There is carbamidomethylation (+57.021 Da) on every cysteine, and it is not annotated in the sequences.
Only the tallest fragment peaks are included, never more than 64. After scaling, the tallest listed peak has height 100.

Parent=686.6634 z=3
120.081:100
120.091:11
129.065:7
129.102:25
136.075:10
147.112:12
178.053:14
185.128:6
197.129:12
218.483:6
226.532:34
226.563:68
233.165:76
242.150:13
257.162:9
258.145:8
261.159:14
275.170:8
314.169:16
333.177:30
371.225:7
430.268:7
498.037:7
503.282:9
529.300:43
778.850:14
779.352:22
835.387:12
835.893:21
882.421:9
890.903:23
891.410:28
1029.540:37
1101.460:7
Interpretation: FLQLCDDHPQQFPVGEK
Probability: 90%
Modified residues: only the fixed ones; Matched intensity: 68%; Cleavages seen: 7 of 16; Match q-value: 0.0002; Protein: 2-oxoglutarate dehydrogenase, mitochondrial (FOMPIDRAFT_130544, S8FDL0); Location: 783-799; Observed mass: 2056.968 Da; Order not fixed by the main ion series: F1-L2, C5-H8, P9-F12, P13-V14, G15-E16
Assignments:
120.081:100 immonium F
120.091:11 unknown
129.065:7 unknown
129.102:25 y1-H2O+
136.075:10 unknown
147.112:12 y1+
178.053:14 unknown
185.128:6 unknown
197.129:12 internal PV
218.483:6 unknown
226.532:34 unknown
226.563:68 unknown
233.165:76 a2+
242.150:13 internal LQ
257.162:9 unknown
258.145:8 y2-H2O+
261.159:14 b2+
275.170:8 unknown
314.169:16 unknown
333.177:30 y3+
371.225:7 unknown
430.268:7 unknown
498.037:7 unknown
503.282:9 unknown
529.300:43 y5+
778.850:14 y13++
779.352:22 y13++ isotope
835.387:12 y14++
835.893:21 y14++ isotope
882.421:9 unknown
890.903:23 y15-NH3++
891.410:28 y15-NH3++ isotope
1029.540:37 y9+
1101.460:7 unknown

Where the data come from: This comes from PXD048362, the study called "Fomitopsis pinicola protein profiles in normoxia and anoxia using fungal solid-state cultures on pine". Sampled organism(s): Fomitopsis pinicola. Digested with trypsin. Run on Orbitrap Exploris 480.